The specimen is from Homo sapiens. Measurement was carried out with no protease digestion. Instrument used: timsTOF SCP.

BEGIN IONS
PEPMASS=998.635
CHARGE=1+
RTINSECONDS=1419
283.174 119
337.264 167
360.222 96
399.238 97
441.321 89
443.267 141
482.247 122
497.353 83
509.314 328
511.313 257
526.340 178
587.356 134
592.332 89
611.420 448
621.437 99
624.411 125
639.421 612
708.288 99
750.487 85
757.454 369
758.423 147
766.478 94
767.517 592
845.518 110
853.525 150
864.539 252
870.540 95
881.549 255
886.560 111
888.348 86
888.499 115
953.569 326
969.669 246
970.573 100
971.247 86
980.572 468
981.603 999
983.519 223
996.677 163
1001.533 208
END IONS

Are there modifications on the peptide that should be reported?
No, none to report.

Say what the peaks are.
[(360.222, "y3"), (587.356, "y5"), (757.454, "y7"), (870.540, "y8"), (526.340, "b5"), (639.421, "b6"), (767.517, "b7"), (881.549, "b8"), (853.525, "y8-NH3"), (509.314, "b5-NH3"), (750.487, "b7-NH3"), (864.539, "b8-NH3"), (611.420, "a6"), (981.603, "precursor-NH3")]

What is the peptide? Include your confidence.
KLLGNIKNV [99%]